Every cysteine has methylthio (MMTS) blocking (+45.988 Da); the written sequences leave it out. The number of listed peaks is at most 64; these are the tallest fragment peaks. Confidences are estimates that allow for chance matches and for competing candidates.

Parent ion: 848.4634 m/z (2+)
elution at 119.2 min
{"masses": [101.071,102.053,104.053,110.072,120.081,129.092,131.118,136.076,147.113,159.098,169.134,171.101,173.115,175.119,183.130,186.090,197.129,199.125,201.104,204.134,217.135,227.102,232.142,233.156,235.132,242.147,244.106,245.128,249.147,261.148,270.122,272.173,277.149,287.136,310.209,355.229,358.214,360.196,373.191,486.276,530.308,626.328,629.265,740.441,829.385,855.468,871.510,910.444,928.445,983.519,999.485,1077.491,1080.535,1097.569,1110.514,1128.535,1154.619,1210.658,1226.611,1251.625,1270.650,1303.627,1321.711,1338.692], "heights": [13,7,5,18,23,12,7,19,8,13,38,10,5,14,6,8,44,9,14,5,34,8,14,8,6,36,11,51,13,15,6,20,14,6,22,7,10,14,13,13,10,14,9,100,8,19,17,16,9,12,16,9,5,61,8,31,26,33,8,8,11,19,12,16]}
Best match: LMIQINQDPLGIQGR
Est. probability: 99%
Mods: none; Formula: C73H126N22O22S; Cleavages seen: 11 of 14; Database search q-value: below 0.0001; Protein's organism: Gallus gallus; Observed mass: 1694.912 Da
What each peak is:
175.119,y1
232.142,y2
360.196,y3
530.308,y5
740.441,y7
855.468,y8
983.519,y9
1097.569,y10
1210.658,y11
1338.692,y12
245.128,b2
358.214,b3
486.276,b4
1080.535,y10-NH3
1321.711,y12-NH3
217.135,a2
373.191,internal-MIQ
101.071,Q immonium
104.053,M immonium

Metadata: Origin (species): Gallus gallus. Spleen homogenized in SDS buffer, FASP digestion with trypsin/LysC after TCEP reduction and MMTS alkylation; nanoAcquity UPLC RP-18 160 min gradient, Q Exactive, data-dependent top-12 MS/MS, label-free quantification. Sample conditions: strain: specific-pathogen-free White Leghorn; material: spleen; time: 4 days post-infection. For digestion, trypsin was used. Measured on Q Exactive.